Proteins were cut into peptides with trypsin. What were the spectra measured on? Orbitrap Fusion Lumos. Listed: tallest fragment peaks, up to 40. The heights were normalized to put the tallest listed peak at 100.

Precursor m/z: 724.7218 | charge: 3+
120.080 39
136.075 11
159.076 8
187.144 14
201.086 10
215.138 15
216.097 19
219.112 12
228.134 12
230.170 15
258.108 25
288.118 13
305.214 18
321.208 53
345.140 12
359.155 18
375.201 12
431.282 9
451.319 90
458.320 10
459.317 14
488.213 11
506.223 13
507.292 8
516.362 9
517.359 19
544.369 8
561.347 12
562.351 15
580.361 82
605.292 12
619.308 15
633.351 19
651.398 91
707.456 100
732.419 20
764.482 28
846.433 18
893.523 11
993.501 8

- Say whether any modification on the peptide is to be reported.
  Yes. To report: a TMTpro tag on K17.

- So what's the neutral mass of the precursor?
  First m/z − 1.00728, then × 3: 2171.144 Da.

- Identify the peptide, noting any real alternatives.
  ITGEAFVQFASQELAEK(+304.21) (high)

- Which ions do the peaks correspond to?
  451.319 [y1], 580.361 [y2], 651.398 [y3], 764.482 [y4], 893.523 [y5], 215.138 [b2], 619.308 [b6], 846.433 [b8], 993.501 [b9], 562.351 [y2-H2O], 187.144 [a2], 159.076 [internal TG], 201.086 [internal EA], 216.097 [internal SQ], 219.112 [internal AF], 228.134 [internal VQ], 258.108 [internal QE], 288.118 [internal TGE], 345.140 [internal SQE], 359.155 [internal TGEA], 375.201 [internal FVQ], 120.080 [F immonium], 305.214 [whole tag]

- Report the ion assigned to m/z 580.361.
  The ion at m/z 580.361 is y2, corresponding to the last 2 residues (EK), charge 1+.

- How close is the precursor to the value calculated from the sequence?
  m/z calculated: 724.7218. Resulting error: 0.0 ppm.

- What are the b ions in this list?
  b2, b6, b8 and b9.

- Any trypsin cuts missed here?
  The peptide contains none.